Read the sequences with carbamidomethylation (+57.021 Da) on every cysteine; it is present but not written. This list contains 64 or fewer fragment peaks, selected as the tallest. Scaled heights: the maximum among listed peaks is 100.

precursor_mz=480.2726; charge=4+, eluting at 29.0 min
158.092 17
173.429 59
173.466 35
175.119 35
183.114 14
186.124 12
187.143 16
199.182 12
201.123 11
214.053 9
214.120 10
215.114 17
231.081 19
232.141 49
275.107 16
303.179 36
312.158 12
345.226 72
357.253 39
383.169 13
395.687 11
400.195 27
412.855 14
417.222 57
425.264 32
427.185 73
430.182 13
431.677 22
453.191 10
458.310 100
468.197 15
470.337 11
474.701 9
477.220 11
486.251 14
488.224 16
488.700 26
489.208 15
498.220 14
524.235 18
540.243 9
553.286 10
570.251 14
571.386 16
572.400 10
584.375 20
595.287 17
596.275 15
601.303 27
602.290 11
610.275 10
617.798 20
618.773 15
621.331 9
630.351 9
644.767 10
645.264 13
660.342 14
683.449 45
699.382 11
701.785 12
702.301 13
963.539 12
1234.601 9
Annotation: 175.119 -> y1; 232.141 -> y2; 345.226 -> y3; 458.310 -> y4; 571.386 -> y5; 486.251 -> b4; 553.286 -> b9 2+; 1234.601 -> b10; 617.798 -> b10 2+; 158.092 -> y1-NH3; 215.114 -> y2-NH3
Peptide call: LKEDNVYKDEIILLGR
Reliability: 99%
Modified residues: none
Formula: C86H144N22O27
Calculated mass: 1917.0571 Da
Error: +2.2 ppm
Bond coverage: 8 of 15
Protein: Glycosyltransferase, group 1 family protein (HMPREF0397_0424, D5RB39)
Location: 265-280
Neutral mass: 1917.061 Da
Order not shown by the fragments: L1-D4, N5-D9

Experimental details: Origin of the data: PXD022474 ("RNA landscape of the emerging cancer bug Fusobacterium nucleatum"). In terms of species, the sample is from Fusobacterium nucleatum subsp. nucleatum ATCC 23726. The sample: strain: ATCC 23726. Peptides were generated by digestion with trypsin. Which instrument and fragmentation? Orbitrap Fusion and HCD.